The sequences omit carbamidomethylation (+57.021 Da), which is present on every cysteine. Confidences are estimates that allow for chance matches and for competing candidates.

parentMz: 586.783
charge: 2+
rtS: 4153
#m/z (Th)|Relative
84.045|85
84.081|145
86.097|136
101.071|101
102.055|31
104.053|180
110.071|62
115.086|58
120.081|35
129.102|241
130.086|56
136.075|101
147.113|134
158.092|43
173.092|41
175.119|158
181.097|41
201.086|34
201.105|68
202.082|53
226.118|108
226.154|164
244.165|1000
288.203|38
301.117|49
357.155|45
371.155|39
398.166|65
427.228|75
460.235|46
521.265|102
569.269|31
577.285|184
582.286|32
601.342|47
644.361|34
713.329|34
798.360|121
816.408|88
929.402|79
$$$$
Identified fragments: 244.165 = y2, 129.102 = y1-H2O, 104.053 = imm(M), 226.154 = y2-H2O, 84.081 = imm(K-NH3), 86.097 = imm(L/I), 147.113 = y1, 226.118 = internal PQ, 521.265 = y10^2+, 101.071 = imm(Q), 816.408 = y8, 84.045 = imm(Q-NH3), 929.402 = b9, 201.105 = a2, 398.166 = internal PQGD, 130.086 = y1-NH3, 460.235 = y4, 357.155 = b3, 713.329 = b7, 644.361 = y6, 582.286 = internal PQGDAI
Candidate peptides:
- MPQGDAITDPK - very high
Elemental formula: C49H81N13O18S
Calculated mass: 1171.5543 Da
Backbone bonds with an ion: 6 of 10
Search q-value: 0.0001
Neutral mass: 1171.551 Da
Order not shown by the fragments: P2-Q3, G4-D5, A6-I7, T8-D9

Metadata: Recorded for this sample: organism: cyanobacterial consortium (Candidatus Phormidium alkaliphilum with heterotrophic bacteria); material: cell pellet; treatment: 13C-bicarbonate (2% 13C); setting: stirred photobioreactor, 16:8 h light:dark. Protein cleavage by trypsin. These are HCD spectra acquired on Q Exactive.